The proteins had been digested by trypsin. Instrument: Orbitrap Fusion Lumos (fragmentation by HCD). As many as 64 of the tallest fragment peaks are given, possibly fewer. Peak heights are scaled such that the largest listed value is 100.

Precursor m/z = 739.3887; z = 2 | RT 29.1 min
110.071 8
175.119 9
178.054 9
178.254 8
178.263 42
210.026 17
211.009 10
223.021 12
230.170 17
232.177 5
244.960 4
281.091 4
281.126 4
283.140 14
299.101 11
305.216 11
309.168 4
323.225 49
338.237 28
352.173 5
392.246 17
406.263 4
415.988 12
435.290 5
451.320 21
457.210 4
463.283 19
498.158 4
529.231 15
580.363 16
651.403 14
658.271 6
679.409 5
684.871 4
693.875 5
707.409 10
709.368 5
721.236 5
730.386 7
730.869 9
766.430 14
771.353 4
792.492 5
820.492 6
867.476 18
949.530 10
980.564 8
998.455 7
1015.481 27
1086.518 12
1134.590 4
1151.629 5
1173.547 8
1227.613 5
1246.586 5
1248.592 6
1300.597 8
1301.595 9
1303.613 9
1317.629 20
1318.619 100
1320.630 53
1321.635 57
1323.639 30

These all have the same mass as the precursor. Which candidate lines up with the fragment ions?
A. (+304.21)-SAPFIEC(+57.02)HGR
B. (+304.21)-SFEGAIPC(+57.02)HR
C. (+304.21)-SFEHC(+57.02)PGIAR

Candidate A.

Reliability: strong
Peak assignments:
* 110.071 = imm(H)
* 175.119 = y1
* 305.216 = tag ion
* 352.173 = y3-NH3
* 392.246 = b1
* 435.290 = a2
* 463.283 = b2
* 529.231 = y4
* 658.271 = y5
* 679.409 = a4
* 707.409 = b4
* 730.386 = precursor-H2O++
* 730.869 = precursor-NH3++
* 771.353 = y6
* 792.492 = a5
* 820.492 = b5
* 949.530 = b6
* 998.455 = y8-NH3
* 1015.481 = y8
* 1086.518 = y9